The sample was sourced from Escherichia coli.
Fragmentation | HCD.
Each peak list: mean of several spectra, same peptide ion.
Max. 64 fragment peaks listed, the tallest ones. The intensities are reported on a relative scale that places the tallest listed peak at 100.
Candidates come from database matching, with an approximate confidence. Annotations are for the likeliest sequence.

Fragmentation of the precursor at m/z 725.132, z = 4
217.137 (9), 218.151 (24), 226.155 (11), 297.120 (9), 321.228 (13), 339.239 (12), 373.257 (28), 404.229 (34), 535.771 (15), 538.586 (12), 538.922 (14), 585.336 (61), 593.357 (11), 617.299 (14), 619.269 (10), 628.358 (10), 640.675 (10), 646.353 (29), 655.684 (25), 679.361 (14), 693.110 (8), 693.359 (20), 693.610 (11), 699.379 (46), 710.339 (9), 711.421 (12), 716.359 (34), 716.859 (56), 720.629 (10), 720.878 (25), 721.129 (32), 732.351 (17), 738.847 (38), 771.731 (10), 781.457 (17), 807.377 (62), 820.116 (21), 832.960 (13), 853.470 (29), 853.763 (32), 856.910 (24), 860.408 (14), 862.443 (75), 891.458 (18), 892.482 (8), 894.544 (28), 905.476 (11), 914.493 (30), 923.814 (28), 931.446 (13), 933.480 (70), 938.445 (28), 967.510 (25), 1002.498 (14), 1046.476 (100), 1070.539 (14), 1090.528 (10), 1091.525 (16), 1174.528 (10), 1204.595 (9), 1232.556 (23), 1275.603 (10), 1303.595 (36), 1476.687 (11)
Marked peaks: 226.155: b2, 321.228: b3-18, 339.239: b3, 373.257: y3, 535.771: y9(2+), 538.586: y14(3+), 538.922: y14(3+) iso1, 585.336: y5, 593.357: b11(2+), 617.299: y10(2+), 655.684: b18(3+), 679.361: b19(3+), 693.110: y25(4+), 693.359: y25(4+) iso1, 693.610: y25(4+) iso2, 699.379: y6, 710.339: y12(2+), 711.421: b13(2+), 720.629: precursor-18(4+), 720.878: precursor-17(4+), 721.129: precursor-17(4+) iso1, 738.847: y13(2+), 771.731: b21(3+), 781.457: b8, 807.377: y14(2+), 832.960: b16(2+), 853.763: y23(3+), 856.910: y15(2+), 862.443: y7, 891.458: y24(3+), 894.544: b9, 914.493: b17(2+), 923.814: y25(3+), 933.480: y8, 938.445: y16(2+), 1002.498: y17(2+), 1070.539: y9, 1476.687: y13
Leading candidate: KPISQGGLLKYVHGGEYHAYNPDVVR
Probability: 0.99
Close rivals: -
Mods: none
Molecular formula: C132H201N37O37
Explained intensity: 61%
Cleavages seen: 17 of 25
From protein: Glutamate synthase [NADPH] large chain (gltB, P09831)
Taxon: Escherichia coli
Stretches of unproven order: S4-L8, G15-E16, P22-D23, V24-R26